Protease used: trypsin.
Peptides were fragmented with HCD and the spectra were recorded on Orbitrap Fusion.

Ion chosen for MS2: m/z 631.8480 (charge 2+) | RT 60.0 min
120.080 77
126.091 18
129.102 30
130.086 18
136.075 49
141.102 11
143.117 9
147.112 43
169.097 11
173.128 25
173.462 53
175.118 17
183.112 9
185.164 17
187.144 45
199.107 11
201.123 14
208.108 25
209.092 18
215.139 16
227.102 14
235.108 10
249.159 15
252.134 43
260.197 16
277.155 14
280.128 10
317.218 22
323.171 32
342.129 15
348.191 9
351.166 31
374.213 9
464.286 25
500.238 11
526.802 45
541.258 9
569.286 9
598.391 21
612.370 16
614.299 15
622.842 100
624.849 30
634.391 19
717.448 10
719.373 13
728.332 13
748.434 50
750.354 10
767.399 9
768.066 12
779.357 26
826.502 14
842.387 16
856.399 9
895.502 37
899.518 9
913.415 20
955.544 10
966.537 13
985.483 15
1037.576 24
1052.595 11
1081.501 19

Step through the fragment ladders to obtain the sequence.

At charge 2+, a precursor m/z of 631.8480 gives a neutral mass of 1261.681 Da.

The y ladder begins at 19.018 (water plus a proton) and is read from the C-terminus:
y1 147.112: +128.094 = K
y2 260.197: +113.085 = L/I
y3 317.218: +57.021 = G
y4 464.286: +147.068 = F
y6 634.391: +170.105 = tentatively A + V, or G + L/I, order unknown
y7 748.434: +114.043 = N
y8 895.502: +147.068 = F
y9 966.537: +71.035 = A
y10 1037.576: +71.039 = A
Remainder from the last y ion to MH+: 225.11 = tentatively P + Q, order unknown

From these steps alone: [gap 225.11]AAFN[gap 170.105]FGLK. Any L could be I.

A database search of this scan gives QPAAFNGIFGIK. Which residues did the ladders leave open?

Gap 225.11 -> QP (225.111)
Gap 170.105 -> GI (170.106)
Total: 1261.682 Da calculated, 1261.681 Da from the precursor.

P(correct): 0.99
Assignments:
m/z 622.84: p-18^2
m/z 120.08: F immonium
m/z 748.43: y7
m/z 147.11: y1
m/z 895.50: y8
m/z 351.17: b4-17
m/z 129.10: y1-18
m/z 208.11: b2-18
m/z 464.29: y4
m/z 1037.58: y10
m/z 317.22: y3
m/z 634.39: y6
m/z 130.09: y1-17
m/z 209.09: b2-17
m/z 260.20: y2
m/z 985.48: b10-18
m/z 966.54: y9
m/z 280.13: b3-17